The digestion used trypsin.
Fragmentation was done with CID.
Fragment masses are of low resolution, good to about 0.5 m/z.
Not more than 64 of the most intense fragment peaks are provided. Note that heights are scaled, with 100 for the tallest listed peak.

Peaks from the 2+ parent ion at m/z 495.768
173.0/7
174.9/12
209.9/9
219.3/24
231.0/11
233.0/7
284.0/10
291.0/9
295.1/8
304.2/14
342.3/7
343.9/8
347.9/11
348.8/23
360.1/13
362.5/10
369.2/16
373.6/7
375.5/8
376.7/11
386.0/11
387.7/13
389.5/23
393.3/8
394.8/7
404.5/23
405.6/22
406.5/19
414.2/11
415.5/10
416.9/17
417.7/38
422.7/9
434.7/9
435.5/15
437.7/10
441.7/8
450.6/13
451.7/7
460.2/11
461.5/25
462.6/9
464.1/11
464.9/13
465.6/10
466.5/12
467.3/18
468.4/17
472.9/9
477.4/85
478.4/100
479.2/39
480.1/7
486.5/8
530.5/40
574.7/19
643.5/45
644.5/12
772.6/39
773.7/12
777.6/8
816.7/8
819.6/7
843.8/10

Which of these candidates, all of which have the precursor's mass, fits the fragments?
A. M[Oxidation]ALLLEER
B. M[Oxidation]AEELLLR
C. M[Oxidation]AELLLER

C, sequence M[Oxidation]AELLLER. Counting the matched b and y ions gives 7 for A, 9 for B and 13 for C.

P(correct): 99%
Matched peaks: 643.5 is y5; 530.5 is y4; 772.6 is y6; 417.7 is y3; 461.5 is b4; 219.3 is b2; 304.2 is y2; 773.7 is y6 13C; 644.5 is y5 13C; 843.8 is y7; 462.6 is b4 13C; 816.7 is b7